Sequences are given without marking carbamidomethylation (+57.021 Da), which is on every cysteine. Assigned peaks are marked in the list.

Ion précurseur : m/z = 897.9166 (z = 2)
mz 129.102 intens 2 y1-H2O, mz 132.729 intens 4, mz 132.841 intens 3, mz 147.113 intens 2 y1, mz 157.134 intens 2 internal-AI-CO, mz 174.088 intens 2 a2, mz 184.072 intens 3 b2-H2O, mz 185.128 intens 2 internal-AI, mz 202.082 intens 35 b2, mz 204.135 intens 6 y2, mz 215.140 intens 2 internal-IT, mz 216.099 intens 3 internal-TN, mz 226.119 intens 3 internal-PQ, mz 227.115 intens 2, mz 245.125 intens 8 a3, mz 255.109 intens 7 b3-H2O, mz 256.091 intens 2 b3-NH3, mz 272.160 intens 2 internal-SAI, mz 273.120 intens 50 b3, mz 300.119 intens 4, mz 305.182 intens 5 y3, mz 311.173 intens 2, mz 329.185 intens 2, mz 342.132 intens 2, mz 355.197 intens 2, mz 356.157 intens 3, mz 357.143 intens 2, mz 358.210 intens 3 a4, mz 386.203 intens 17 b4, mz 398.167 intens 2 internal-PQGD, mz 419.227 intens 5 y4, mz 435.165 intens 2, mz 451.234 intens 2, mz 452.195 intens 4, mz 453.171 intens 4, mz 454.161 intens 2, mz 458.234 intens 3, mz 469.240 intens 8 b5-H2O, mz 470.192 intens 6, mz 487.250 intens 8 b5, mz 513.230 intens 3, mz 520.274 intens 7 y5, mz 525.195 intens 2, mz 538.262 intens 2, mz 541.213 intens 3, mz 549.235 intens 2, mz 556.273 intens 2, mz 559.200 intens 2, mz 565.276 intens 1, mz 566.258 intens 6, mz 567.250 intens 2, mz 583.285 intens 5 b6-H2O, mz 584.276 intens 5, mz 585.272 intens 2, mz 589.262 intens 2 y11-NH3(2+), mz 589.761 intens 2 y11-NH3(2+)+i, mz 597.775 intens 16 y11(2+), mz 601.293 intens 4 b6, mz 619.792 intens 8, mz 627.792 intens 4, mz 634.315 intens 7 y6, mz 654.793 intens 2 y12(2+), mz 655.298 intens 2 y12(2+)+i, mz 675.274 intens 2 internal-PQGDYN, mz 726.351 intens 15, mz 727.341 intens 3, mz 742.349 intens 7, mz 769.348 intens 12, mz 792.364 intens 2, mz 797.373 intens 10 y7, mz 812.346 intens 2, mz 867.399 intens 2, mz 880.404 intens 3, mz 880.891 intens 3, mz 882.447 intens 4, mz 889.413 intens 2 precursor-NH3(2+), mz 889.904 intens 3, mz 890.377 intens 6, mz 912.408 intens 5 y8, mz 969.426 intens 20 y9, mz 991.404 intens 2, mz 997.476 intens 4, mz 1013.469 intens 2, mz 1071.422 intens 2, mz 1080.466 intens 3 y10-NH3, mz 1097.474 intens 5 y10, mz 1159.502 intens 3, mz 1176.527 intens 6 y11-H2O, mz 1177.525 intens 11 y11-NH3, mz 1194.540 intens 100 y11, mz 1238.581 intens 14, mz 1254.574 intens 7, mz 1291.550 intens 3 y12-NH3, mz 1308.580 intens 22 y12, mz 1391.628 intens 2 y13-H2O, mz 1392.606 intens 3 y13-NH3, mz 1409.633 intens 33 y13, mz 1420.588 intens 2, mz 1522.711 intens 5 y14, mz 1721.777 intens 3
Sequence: NSAITNPQGDYNTNTGK, probability 99%
Modifications: none | Elemental formula: C73H115N23O30 | Calculated monoisotopic mass: 1793.8180 Da | Share of listed intensity explained: 70% | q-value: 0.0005 | Source protein: Complement C1q subcomponent subunit C (C1qc, P31722) | Protein's organism: Rattus norvegicus

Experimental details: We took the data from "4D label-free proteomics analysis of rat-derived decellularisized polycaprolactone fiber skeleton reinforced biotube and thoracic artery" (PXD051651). The analysed material came from Rattus norvegicus. Experimental condition: material: decellularized polycaprolactone fiber reinforced biotube. Digestion was done with trypsin. Mass spectrometer Orbitrap Fusion, fragmentation HCD.